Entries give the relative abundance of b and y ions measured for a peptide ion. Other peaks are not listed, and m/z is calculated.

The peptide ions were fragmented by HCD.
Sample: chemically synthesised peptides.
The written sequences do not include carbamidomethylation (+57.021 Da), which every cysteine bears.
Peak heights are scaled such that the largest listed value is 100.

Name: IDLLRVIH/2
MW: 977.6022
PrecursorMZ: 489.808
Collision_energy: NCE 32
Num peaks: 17
156.077 100 y1
229.118 21 b2
269.161 9 y2
306.197 3 b5²⁺
319.211 2 y5²⁺
342.202 6 b3
355.732 3 b6²⁺
368.229 2 y3
375.753 37 y6²⁺
433.266 20 y7²⁺
524.330 15 y4
611.388 21 b5
637.414 27 y5
710.456 37 b6
750.498 46 y6
823.540 51 b7
865.525 92 y7

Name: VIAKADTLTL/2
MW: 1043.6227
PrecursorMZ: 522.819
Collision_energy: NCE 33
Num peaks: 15
132.102 53 y1
213.160 37 b2
233.150 100 y2
284.197 8 b3
350.205 3 b7²⁺
412.292 3 b4
457.271 8 b9²⁺
483.329 8 b5
598.356 14 b6
699.404 53 b7
761.440 5 y7
812.488 43 b8
832.477 41 y8
913.535 10 b9
945.562 4 y9

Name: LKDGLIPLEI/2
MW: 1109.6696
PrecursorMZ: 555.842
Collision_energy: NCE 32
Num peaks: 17
132.102 48 y1
242.186 12 b2
261.145 22 y2
320.705 2 b6²⁺
357.213 10 b3
369.231 15 b7²⁺
374.229 5 y3
414.235 7 b4
425.773 2 b8²⁺
471.281 81 y4
527.319 48 b5
584.365 7 y5
640.403 100 b6
737.456 24 b7
850.540 40 b8
979.582 34 b9
997.593 5 y9

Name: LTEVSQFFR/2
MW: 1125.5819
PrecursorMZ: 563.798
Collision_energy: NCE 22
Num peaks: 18
175.119 8 y1
215.139 55 b2
322.187 11 y2
342.677 1 y5²⁺
344.182 27 b3
443.250 21 b4
456.732 13 y7²⁺
469.256 15 y3
507.256 20 y8²⁺
530.282 4 b5
597.314 15 y4
658.341 3 b6
684.346 87 y5
783.415 52 y6
805.409 3 b7
912.457 100 y7
952.477 1 b8
1013.505 21 y8

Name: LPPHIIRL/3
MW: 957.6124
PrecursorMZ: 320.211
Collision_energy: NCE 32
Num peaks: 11
132.102 8 y1
211.144 2 b2
288.203 20 y2
326.219 95 y5²⁺
374.745 40 y6²⁺
401.287 71 y3
423.271 9 y7²⁺
445.256 3 b4
514.371 100 y4
651.430 60 y5
748.483 46 y6

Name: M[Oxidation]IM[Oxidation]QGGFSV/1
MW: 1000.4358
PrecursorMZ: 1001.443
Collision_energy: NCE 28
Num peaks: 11
205.118 8 y2
261.127 48 b2
408.162 100 b3
466.230 6 y5
536.221 52 b4
593.242 53 b5
594.288 49 y6
650.264 53 b6
741.324 70 y7
797.332 58 b7
884.364 24 b8

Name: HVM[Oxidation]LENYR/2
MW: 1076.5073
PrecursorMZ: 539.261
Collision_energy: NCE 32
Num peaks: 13
175.119 10 y1
237.135 100 b2
338.182 3 y2
384.170 5 b3
452.225 13 y3
470.731 3 y7²⁺
497.254 3 b4
581.268 13 y4
626.297 3 b5
694.352 34 y5
740.340 5 b6
841.387 74 y6
940.456 37 y7

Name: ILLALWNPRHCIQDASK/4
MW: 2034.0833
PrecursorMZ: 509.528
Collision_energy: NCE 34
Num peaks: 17
147.113 40 y1
227.175 66 b2
234.145 19 y2
305.182 23 y3
420.209 12 y4
542.272 11 y13³⁺
548.267 8 y5
565.951 5 y14³⁺
606.301 63 y10²⁺
663.323 56 y11²⁺
756.362 100 y12²⁺
812.904 70 y13²⁺
821.382 6 y7
848.423 86 y14²⁺
904.965 5 y15²⁺
1211.595 5 y10
1325.638 4 y11

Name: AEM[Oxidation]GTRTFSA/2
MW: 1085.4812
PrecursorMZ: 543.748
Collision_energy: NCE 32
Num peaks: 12
177.087 32 y2
201.087 46 b2
348.122 5 b3
382.174 7 b7²⁺
581.304 10 y5
662.293 5 b6
682.352 15 y6
739.373 100 y7
763.340 9 b7
886.409 64 y8
910.409 12 b8
997.441 6 b9

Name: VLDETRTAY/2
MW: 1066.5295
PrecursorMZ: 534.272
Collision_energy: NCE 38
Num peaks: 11
182.081 6 y1
213.160 9 b2
328.187 2 b3
510.267 3 y4
611.315 27 y5
714.378 2 b6
740.357 29 y6
815.426 1 b7
855.384 100 y7
886.463 1 b8
968.468 29 y8

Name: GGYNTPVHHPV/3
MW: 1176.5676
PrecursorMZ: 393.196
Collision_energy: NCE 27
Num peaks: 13
115.050 34 b2
118.086 7 y1
215.139 100 y2
278.114 47 b3
343.193 79 y6²⁺
352.198 20 y3
393.716 33 y7²⁺
450.738 27 y8²⁺
489.257 26 y4
532.270 16 y9²⁺
588.325 11 y5
685.378 91 y6
786.426 15 y7

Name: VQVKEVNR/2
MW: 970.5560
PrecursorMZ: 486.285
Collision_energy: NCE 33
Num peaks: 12
175.119 21 y1
228.134 71 b2
289.162 5 y2
323.188 10 y5²⁺
327.203 7 b3
372.722 6 y6²⁺
388.230 17 y3
436.751 11 y7²⁺
517.273 42 y4
645.368 66 y5
744.436 100 y6
872.495 7 y7

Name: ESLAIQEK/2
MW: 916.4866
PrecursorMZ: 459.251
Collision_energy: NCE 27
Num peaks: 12
147.113 7 y1
217.082 8 b2
276.155 20 y2
294.671 2 y5²⁺
330.166 3 b3
351.213 8 y6²⁺
401.203 1 b4
404.214 42 y3
517.298 76 y4
588.335 100 y5
701.419 31 y6
788.451 7 y7